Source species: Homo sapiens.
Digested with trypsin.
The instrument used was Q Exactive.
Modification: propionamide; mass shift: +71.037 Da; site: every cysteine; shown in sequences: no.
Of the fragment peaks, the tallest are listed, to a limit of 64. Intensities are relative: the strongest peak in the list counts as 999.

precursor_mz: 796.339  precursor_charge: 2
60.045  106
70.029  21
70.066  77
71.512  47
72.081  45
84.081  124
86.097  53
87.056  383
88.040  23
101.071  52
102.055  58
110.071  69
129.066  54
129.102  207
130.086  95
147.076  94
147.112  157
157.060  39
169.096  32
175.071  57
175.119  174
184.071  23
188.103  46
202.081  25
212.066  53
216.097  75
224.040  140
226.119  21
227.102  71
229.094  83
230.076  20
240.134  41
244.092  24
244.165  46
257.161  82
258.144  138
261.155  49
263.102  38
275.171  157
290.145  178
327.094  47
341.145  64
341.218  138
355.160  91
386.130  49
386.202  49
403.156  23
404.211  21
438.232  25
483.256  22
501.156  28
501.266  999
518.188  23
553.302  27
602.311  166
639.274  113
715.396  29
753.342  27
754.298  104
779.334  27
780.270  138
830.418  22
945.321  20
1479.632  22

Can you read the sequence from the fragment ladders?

Precursor m/z 796.339 at 2+ works out to 1590.663 Da neutral mass.

y ladder from the C-terminus, baseline water + proton = 19.018:
y1 147.112: +128.094 = K
y2 275.171: +128.059 = Q
y3 404.211: +129.040 = E
y4 501.266: +97.055 = P
y5 602.311: +101.045 = T
y6 715.396: +113.085 = L/I
y7 830.418: +115.022 = D
Last y ion to whole peptide (MH+): 761.25 = residues left unassigned

b-ion series, N-terminus onward, starting at 1.007 (a proton):
b ion 175.071: +174.064 = perhaps C(+71.04), or S + S
b ion 403.156: +228.085 = a gap that could be M + P, or N + N
b ion 518.188: +115.032 = D

Joining the ladders at b 518.188 and y 830.418: 244.07 = a gap that could be D + E, or M(+15.99) + P

Result: [174.064 Da][228.085 Da]D[244.07 Da]DLTPEQK, incomplete where a mass is shown. Read L as L or I.

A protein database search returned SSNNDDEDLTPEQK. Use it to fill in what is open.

174.064: SS, 174.064 by calculation
228.085: NN, 228.086 by calculation
244.07: DE, 244.070 by calculation
Total: 1590.665 Da calculated, 1590.663 Da from the precursor.

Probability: 99%
Fragment matches:
mz,ion
501.266,y4
87.056,imm. N
129.102,y1-H2O
602.311,y5
147.112,y1
275.171,y2
258.144,y2-NH3
84.081,imm. K-NH3
60.045,a1
130.086,y1-NH3
147.076,a2
355.160,PEQ internal
229.094,NN internal
257.161,y2-H2O
70.066,imm. P
227.102,PE internal
102.055,imm. E
175.071,b2
86.097,imm. L/I
101.071,imm. Q
386.202,y3-H2O
386.130,b4-NH3
157.060,b2-H2O
715.396,y6
501.156,b5-NH3
202.081,SN internal
88.040,imm. D
518.188,b5
403.156,b4
184.071,SN-H2O internal
830.418,y7
483.256,y4-H2O
404.211,y3
230.076,ND internal